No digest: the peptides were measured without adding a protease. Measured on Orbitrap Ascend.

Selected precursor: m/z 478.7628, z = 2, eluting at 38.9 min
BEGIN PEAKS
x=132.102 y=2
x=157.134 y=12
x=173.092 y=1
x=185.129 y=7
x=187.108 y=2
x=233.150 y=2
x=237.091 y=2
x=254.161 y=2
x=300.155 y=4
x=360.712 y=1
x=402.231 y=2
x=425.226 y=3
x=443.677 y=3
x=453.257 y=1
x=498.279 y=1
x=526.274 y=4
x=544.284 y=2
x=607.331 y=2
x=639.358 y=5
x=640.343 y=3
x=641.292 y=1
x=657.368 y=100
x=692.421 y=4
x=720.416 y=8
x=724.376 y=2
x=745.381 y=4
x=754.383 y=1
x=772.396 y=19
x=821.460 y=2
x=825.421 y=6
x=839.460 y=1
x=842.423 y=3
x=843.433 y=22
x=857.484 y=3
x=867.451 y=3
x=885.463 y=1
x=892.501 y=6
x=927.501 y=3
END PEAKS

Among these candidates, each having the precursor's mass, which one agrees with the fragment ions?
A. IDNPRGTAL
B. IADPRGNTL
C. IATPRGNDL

B. Series b and y, matched ions: 4 for A, 9 for B and 5 for C.

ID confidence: 0.99
Explained peaks:
y1	132.102
a2	157.134
b2	185.129
y2	233.150
internal PR	254.161
b3	300.155
internal PRGN	425.226
internal PRGNT	526.274
y6-H2O	639.358
y6-NH3	640.343
y6	657.368
b7	724.376
y7-H2O	754.383
y7	772.396
b8	825.421
y8	843.433